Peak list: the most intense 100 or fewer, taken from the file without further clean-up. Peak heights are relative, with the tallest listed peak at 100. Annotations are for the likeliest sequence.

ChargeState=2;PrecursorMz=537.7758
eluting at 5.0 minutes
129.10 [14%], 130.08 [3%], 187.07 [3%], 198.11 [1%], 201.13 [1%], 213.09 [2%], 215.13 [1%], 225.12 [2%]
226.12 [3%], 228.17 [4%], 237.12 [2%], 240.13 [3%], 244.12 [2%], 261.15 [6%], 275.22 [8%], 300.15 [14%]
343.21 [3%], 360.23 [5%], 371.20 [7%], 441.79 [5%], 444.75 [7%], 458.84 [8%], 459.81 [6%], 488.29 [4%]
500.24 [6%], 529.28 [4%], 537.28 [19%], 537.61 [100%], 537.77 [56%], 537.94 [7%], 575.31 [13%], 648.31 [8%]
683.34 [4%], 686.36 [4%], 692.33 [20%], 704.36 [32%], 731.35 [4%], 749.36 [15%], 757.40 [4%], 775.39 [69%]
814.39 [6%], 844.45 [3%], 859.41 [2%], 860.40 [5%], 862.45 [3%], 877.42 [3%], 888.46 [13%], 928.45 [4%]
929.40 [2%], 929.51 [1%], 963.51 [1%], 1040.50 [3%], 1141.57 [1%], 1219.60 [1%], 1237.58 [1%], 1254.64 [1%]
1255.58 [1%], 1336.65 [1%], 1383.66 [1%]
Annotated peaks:
ion	m/z
y(3)	360.23
y(4)	488.29
y(5)	575.31
y(6)	704.36
y(7)	775.39
y(8)	888.46
y(8)^2+	444.75
b(2)	187.07
b(3)	300.15
b(4)	371.20
b(5)	500.24
b(8)	814.39
b(9)	928.45
y(1)-18	129.10
y(7)-18	757.40
p^2+	537.77
Rank 1: ADIAESQVNK
Conf.: 99%
Alternatives: none
PTMs: none; Intensity explained: 48%; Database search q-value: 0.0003; Residues the ladder does not order: A1-D2

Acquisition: The sample was sourced from Dicentrarchus labrax. The sample: run type: pooled QC. Enzyme: trypsin. Spectra from TripleTOF 5600.